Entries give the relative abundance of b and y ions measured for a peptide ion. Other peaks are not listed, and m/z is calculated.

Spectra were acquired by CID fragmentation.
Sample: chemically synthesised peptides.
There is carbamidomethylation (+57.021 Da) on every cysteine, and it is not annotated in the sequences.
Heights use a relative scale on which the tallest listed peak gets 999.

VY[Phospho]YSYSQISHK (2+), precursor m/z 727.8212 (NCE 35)
284.172 40 y2
343.105 719 b2
371.204 280 y3
431.725 20 y7++
475.241 30 y8++
484.288 190 y4
506.169 380 b3
556.772 150 y9++
593.201 230 b4
612.346 150 y5
654.768 40 b10++
678.287 470 y10++
699.378 809 y6
756.264 90 b5
843.296 70 b6
862.442 440 y7
949.474 649 y8
971.355 120 b7
1084.439 170 b8
1112.537 999 y9
1171.471 30 b9
1308.530 160 b10
1355.567 10 y10

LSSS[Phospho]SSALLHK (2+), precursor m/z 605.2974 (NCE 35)
201.123 200 b2
284.172 310 y2
288.155 50 b3
291.192 10 y5++
334.708 70 y6++
378.224 20 y7++
397.256 559 y3
455.154 30 b4
505.239 999 y9++
510.340 659 y4
532.245 110 b10++
542.186 70 b5
548.755 809 y10++
581.377 270 y5
668.409 340 y6
700.255 60 b7
813.339 90 b8
922.439 120 y8
926.423 30 b9
1009.471 300 y9
1063.482 220 b10
1096.503 20 y10

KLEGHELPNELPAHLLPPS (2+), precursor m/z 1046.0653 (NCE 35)
300.155 50 y3
694.352 30 b6
783.407 60 b14++
807.436 90 b7
831.472 60 y8
832.444 20 y15++
839.949 220 b15++
896.491 999 b16++
944.556 120 y9
982.018 30 y18++
993.544 40 b18++
1018.532 30 b9
1147.574 40 b10
1260.658 110 b11
1284.695 90 y12
1397.779 30 y13
1428.748 30 b13
1526.821 10 y14
1565.807 20 b14
1678.891 40 b15
1720.902 10 y16
1791.975 410 b16

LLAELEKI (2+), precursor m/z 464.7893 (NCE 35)
132.102 10 y1
227.175 310 b2
260.197 70 y2
298.213 50 b3
316.187 120 y5++
351.705 20 y6++
389.239 70 y3
399.242 200 b7++
408.247 170 y7++
427.255 80 b4
502.324 80 y4
540.339 50 b5
631.366 130 y5
669.382 110 b6
702.403 999 y6
797.477 240 b7
815.487 50 y7

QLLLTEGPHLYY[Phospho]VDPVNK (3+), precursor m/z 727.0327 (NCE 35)
229.142 20 y4++
242.150 30 b2
261.156 30 y2
355.234 50 b3
360.224 10 y3
457.277 569 y4
457.705 80 y7++
468.318 40 b4
495.274 10 b9++
539.236 70 y8++
551.816 90 b10++
569.366 30 b5
572.304 50 y5
595.778 150 y9++
633.348 90 b11++
664.308 110 y10++
671.372 60 y6
698.408 320 b6
712.834 250 y11++
741.345 340 y12++
754.863 40 b12++
755.430 40 b7
804.397 50 b13++
805.866 190 y13++
852.483 669 b8
856.390 999 y14++
861.911 140 b14++
910.437 60 b15++
912.932 410 y15++
914.402 90 y7
959.971 50 b16++
969.474 440 y16++
989.541 30 b9
1016.993 60 b17++
1026.016 40 y17++
1077.465 50 y8
1102.625 30 b10
1190.549 30 y9
1265.689 10 b11
1481.682 10 y12

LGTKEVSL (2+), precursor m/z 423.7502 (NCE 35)
132.102 333 y1
171.113 166 b2
219.134 666 y2
358.203 166 b7++
575.340 83 y5
628.366 749 b6
676.388 500 y6
715.398 999 b7
733.409 416 y7

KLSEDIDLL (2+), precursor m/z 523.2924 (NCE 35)
229.634 80 b4++
242.186 40 b2
245.186 220 y2
329.218 20 b3
343.690 20 b6++
360.213 120 y3
401.203 60 b7++
457.745 490 b8++
458.261 290 b4
473.297 70 y4
573.288 60 b5
588.324 40 y5
686.372 360 b6
717.367 80 y6
801.399 629 b7
804.399 50 y7
914.483 999 b8
917.483 20 y8

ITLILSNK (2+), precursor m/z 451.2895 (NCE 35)
147.113 30 y1
215.139 420 b2
261.156 60 y2
328.223 170 b3
344.224 70 y6++
348.188 170 y3
394.747 50 y7++
441.307 150 b4
461.272 240 y4
554.391 120 b5
574.356 450 y5
641.423 40 b6
687.440 999 y6
755.466 30 b7
788.488 30 y7

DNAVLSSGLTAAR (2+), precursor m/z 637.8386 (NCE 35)
230.077 110 b2
246.156 70 y2
301.114 300 b3
317.193 120 y3
381.709 10 y8++
400.183 350 b4
418.241 260 y4
487.785 20 y10++
513.267 270 b5
523.304 40 y11++
531.325 100 y5
580.325 50 y12++
588.346 330 y6
600.299 150 b6
675.378 290 y7
687.331 80 b7
744.352 80 b8
762.410 709 y8
857.436 190 b9
875.495 999 y9
958.484 110 b10
974.563 180 y10
1029.521 50 b11
1045.600 40 y11
1100.558 50 b12

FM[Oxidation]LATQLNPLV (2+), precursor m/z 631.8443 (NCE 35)
295.111 357 b2
328.223 678 y3
408.195 250 b3
442.266 642 y4
479.232 285 b4
555.350 285 y5
580.280 393 b5
683.409 393 y6
708.339 143 b6
784.456 250 y7
821.423 464 b7
855.493 214 y8
935.466 999 b8
968.578 214 y9
1115.613 107 y10
1145.602 36 b10